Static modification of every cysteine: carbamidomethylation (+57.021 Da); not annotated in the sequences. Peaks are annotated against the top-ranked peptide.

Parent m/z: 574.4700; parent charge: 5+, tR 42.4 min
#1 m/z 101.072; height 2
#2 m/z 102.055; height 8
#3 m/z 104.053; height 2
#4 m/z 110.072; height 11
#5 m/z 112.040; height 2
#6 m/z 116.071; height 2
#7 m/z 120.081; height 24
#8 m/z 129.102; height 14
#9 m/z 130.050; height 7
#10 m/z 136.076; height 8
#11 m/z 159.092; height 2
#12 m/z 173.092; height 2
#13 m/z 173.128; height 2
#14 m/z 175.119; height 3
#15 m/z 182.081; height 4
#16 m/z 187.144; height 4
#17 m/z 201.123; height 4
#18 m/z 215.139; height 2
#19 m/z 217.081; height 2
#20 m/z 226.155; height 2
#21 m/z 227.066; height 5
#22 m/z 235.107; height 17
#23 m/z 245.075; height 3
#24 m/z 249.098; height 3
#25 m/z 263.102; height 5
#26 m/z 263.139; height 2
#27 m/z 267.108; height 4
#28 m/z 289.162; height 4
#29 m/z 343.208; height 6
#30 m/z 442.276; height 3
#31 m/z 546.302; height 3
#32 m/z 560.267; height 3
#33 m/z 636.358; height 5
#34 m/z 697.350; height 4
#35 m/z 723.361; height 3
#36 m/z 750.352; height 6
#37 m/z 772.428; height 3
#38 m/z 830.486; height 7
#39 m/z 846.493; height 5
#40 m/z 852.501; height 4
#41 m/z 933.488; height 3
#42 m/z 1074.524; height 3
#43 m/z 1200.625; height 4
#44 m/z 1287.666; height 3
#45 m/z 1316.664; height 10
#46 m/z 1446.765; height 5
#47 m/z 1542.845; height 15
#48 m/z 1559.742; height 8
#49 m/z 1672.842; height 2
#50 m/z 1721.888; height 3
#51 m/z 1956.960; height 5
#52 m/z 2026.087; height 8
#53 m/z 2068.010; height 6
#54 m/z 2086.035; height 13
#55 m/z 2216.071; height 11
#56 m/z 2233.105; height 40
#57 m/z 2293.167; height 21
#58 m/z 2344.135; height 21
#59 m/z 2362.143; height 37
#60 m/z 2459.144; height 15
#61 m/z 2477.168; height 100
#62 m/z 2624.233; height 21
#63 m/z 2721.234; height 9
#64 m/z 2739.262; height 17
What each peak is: 101.07 [immonium Q]; 102.06 [a_1]; 120.08 [immonium F]; 130.05 [b_1]; 175.12 [y_1]; 217.08 [a_2]; 227.07 [b_2-H2O]; 235.11 [internal DF-CO]; 245.08 [b_2]; 263.10 [internal DF]; 289.16 [y_2]; 546.30 [y_4]; 723.36 [y_11++]; 1074.52 [y_8]; 1316.66 [y_10]; 1559.74 [y_12]; 1672.84 [y_13]; 2068.01 [y_16-H2O]; 2086.04 [y_16]; 2216.07 [y_17-NH3]; 2233.11 [y_17]; 2344.14 [y_18-H2O]; 2362.14 [y_18]; 2459.14 [y_19-H2O]; 2477.17 [y_19]; 2624.23 [y_20]; 2721.23 [y_21-H2O]; 2739.26 [y_21]
Sequence: (+42.01)-SDFDEFERQLNENKQERDKENR [very high, 99%]
Modified residues: acetylation on the N-terminus | Chemical formula: C118H182N38O46 | Precursor mass error: +2.3 ppm | Explained intensity: 68% | Source protein: Splicing factor U2AF 65 kDa subunit (U2af2, P26369) | Protein positions: 2-23 | Taxon: Mus musculus | Neutral mass: 2867.314 Da | Order not shown by the fragments: E7-Q9, N13-K14, Q15-D18, K19-E20

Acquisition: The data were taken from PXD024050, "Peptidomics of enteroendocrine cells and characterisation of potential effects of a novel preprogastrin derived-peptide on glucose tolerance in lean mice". The biological material was derived from Mus musculus. Digestion: none; peptides measured without protease treatment. Acquisition was done on Q Exactive.